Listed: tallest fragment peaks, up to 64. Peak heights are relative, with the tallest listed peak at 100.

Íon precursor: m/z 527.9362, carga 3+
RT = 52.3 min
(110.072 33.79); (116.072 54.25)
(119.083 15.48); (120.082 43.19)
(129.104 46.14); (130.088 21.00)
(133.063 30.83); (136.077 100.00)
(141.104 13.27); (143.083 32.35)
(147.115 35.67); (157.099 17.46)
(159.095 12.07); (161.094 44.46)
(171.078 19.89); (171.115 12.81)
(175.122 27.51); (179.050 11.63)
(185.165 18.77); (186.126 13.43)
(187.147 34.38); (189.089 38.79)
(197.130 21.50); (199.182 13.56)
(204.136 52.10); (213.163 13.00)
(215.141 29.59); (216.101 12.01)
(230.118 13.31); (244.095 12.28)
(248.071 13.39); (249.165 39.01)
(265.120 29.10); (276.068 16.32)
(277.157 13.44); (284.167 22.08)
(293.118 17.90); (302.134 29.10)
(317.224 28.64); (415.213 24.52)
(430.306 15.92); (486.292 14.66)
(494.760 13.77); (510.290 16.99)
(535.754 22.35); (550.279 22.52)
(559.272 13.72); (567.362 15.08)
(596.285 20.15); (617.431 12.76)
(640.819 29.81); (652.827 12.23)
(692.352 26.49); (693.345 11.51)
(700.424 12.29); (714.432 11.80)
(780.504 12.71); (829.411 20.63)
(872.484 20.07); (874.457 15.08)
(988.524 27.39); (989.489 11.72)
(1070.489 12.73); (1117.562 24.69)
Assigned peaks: 110.072 = imm H | 120.082 = imm F | 129.104 = y1-H2O | 130.088 = y1-NH3 | 136.077 = imm Y | 147.115 = y1 | 161.094 = a2 | 171.078 = b2-H2O | 186.126 = y2-H2O | 189.089 = b2 | 204.136 = y2 | 284.167 = b3-H2O | 317.224 = y3 | 430.306 = y4 | 494.760 = y8(2+) | 550.279 = y9-H2O(2+) | 559.272 = y9(2+) | 567.362 = y5 | 640.819 = y10(2+) | 714.432 = y6 | 874.457 = y7 | 988.524 = y8 | 1117.562 = y9
Proposed sequence: STLYENC[Carbamidomethyl]FHILGK (confident)
Modified residues: carbamidomethylation on C7
Chemical formula: C71H108N18O21S
Theoretical neutral mass: 1580.7657 Da
Matched intensity: 46%
Observed mass: 1580.787 Da
Termini: one end was not made by the enzyme
Stretches of unproven order: S1-T2

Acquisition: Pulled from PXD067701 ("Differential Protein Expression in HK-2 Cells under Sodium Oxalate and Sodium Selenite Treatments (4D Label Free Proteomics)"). Species: Homo sapiens. Experimental condition: strain: HK-2; material: cells. For digestion, trypsin was used. The fragmentation method was HCD, and the measurements were made on Q Exactive.